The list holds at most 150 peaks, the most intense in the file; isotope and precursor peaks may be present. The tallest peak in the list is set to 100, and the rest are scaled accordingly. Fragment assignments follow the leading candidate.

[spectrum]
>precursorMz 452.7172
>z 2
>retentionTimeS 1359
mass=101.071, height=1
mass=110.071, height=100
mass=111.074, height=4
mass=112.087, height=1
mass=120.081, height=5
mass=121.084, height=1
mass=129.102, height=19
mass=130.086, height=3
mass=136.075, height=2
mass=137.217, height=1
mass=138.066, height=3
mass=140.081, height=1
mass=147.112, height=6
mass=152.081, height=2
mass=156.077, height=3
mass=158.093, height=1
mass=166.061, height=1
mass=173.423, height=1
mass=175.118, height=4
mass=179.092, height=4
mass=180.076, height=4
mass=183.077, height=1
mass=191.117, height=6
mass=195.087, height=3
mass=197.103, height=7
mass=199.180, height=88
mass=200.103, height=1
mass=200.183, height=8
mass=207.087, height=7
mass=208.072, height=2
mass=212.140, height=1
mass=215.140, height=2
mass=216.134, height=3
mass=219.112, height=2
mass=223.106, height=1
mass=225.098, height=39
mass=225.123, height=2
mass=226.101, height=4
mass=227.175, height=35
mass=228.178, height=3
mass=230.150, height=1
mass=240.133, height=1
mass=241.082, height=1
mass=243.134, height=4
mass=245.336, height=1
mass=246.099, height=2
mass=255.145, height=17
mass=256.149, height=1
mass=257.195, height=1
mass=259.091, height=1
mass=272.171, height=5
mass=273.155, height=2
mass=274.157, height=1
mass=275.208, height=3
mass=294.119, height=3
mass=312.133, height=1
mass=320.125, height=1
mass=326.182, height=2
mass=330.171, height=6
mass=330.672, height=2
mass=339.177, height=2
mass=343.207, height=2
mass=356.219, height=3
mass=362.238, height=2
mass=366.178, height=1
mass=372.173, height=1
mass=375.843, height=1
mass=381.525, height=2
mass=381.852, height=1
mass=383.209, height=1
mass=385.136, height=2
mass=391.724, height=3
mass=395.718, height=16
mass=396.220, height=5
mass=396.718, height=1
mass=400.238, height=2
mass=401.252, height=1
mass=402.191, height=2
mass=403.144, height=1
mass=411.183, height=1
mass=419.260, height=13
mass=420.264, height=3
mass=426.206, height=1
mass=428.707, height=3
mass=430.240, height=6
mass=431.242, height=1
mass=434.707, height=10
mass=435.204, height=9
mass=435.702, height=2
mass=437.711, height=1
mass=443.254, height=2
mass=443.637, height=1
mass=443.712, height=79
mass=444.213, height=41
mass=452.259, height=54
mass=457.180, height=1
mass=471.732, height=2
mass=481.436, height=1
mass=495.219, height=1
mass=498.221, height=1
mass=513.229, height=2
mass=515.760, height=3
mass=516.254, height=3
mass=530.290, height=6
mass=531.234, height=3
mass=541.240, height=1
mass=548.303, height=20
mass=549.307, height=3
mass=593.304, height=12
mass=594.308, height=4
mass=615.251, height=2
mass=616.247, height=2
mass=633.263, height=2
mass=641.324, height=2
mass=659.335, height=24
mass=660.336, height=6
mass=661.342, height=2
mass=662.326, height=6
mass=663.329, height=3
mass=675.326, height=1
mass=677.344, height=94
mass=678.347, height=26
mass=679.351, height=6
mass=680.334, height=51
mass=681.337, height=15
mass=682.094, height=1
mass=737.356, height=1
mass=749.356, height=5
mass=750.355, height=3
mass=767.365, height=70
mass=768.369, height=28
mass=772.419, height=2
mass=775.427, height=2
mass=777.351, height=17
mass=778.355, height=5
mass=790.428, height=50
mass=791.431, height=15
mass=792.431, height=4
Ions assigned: 175.118 is y1 +R, 272.171 is y2 +P, 343.207 is y3 +A, 430.240 is y4 +S, 593.304 is y5 +Y, 680.334 is y6 +S, 767.365 is y7 +S, 225.098 is b2 +HS, 312.133 is b3 +S, 633.263 is b6 +YSA, 158.093 is y1-NH3, 255.145 is y2-NH3, 326.182 is y3-NH3, 662.326 is y6-H2O, 749.356 is y7-H2O, 207.087 is b2-H2O, 294.119 is b3-H2O, 457.180 is b4-H2O, 615.251 is b6-H2O, 197.103 is a2, 443.712 is p-H2O²⁺, 110.071 is Imm-H, 112.087 is Imm-R-NH3, 136.075 is Imm-Y, 111.074 is Imm-H iso1, 226.101 is b2 iso1, 256.149 is y2-NH3 iso1, 431.242 is y4 iso1, 444.213 is p-H2O²⁺ iso1, 594.308 is y5 iso1, 663.329 is y6-H2O iso1, 681.337 is y6 iso1, 750.355 is y7-H2O iso1, 768.369 is y7 iso1
Best match: HSSYSAPR
Confidence: confident, 99%
Competing matches: none
Theoretical neutral mass: 903.4199 Da | Matched intensity: 43% | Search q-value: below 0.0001 | Measured neutral mass: 903.420 Da
Apparently also in the isolation window: ILEEGSKK/2 at m/z 452.26, with 147.112 is y1, 227.175 is b2, 275.208 is y2, 356.219 is b3, 362.238 is y3, 419.260 is y4, 548.303 is y5, 677.344 is y6, 790.428 is y7

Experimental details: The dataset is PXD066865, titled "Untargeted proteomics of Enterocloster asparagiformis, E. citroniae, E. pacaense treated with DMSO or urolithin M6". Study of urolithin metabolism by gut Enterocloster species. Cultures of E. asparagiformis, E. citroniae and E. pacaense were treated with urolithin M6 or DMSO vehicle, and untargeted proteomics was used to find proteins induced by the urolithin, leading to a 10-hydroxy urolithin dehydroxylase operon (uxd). Digested with trypsin. Instrument of acquisition: Orbitrap Fusion.